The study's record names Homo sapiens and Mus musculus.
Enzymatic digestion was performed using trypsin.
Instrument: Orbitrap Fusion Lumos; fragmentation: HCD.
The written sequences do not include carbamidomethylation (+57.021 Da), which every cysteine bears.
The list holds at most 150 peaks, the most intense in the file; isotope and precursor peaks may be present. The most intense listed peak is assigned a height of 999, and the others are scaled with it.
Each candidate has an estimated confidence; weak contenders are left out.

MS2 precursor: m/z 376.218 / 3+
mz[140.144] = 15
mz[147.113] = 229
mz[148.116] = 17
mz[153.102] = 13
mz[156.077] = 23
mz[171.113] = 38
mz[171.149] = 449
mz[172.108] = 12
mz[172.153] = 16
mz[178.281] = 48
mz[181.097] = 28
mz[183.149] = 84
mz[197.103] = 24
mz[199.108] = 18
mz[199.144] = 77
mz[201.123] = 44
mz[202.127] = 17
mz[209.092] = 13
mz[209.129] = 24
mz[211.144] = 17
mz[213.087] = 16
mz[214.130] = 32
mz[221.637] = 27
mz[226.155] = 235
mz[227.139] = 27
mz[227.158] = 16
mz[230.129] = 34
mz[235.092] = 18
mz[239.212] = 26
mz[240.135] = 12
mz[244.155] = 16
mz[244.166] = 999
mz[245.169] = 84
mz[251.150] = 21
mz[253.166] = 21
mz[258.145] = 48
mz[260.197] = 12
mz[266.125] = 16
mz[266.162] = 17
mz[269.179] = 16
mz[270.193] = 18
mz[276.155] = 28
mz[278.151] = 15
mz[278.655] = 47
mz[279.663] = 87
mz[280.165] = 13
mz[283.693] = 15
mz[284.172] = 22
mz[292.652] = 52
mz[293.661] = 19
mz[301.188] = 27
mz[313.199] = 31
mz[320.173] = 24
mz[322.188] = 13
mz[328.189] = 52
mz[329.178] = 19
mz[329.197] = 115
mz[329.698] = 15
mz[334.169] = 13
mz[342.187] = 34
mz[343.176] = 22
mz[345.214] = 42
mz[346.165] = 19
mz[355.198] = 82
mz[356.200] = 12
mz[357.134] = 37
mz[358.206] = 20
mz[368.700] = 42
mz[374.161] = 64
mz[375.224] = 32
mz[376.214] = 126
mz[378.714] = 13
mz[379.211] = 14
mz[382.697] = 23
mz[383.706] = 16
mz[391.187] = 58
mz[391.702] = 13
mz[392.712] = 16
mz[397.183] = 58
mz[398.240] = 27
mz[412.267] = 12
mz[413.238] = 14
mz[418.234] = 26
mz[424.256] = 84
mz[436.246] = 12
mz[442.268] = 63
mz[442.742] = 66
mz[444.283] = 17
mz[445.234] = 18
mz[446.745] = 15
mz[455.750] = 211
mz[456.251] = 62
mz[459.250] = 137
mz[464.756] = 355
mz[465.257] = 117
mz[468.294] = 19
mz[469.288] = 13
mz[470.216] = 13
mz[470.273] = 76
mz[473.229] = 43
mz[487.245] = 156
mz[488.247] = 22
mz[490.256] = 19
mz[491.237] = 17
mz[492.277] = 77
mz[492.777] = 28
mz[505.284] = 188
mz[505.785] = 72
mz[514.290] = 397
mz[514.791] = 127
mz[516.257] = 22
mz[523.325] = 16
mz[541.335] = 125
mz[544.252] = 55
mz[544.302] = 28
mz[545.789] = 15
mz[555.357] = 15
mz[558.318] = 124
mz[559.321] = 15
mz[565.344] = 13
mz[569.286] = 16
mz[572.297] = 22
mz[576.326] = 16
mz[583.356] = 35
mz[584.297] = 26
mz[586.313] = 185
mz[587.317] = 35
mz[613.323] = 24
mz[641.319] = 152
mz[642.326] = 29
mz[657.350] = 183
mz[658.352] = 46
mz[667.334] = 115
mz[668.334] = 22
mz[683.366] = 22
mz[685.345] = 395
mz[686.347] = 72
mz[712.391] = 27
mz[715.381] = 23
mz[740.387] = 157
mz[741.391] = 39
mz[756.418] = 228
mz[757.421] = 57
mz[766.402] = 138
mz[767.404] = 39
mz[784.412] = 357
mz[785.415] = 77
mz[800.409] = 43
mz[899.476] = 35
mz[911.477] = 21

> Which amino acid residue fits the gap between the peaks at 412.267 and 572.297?
A residue mass of 160.031, that of cysteine (C) with carbamidomethylation, matches the observed gap of 160.030.

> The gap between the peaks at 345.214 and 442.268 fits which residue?
gap=97.054; residue=proline (P); residue mass=97.053

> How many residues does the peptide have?
Residue count: 10.

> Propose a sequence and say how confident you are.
{"VVGRCLPTPK": 0.99}

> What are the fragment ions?
mz,ion
147.113,y1
148.116,y1 isotope
171.149,a2
172.153,a2 isotope
199.144,b2
221.637,y4++
226.155,y2-H2O
227.139,y2-NH3
227.158,y2-H2O isotope
244.166,y2
245.169,y2 isotope
313.199,internal-VGR
328.189,y3-NH3
345.214,y3
374.161,internal-GRC
412.267,b4
424.256,y4-H2O
436.246,y7++
442.268,y4
455.750,y8-H2O++
456.251,y8-H2O++ isotope
464.756,y8++
465.257,y8++ isotope
473.229,internal-VGRC
487.245,internal-GRCL
488.247,internal-GRCL isotope
505.284,y9-H2O++
505.785,y9-H2O++ isotope
514.290,y9++
514.791,y9++ isotope
544.302,a5
572.297,b5
715.381,y6
911.477,y8-NH3

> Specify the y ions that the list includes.
y1, y2, y3, y4, y6, y7, y8 and y9.

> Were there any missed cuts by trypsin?
Yes: after R4 (1 in all).

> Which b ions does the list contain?
b2, b4 and b5.

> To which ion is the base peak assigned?
You are looking at y2 at m/z 244.166, which corresponds to the last 2 residues (PK), charge 1+.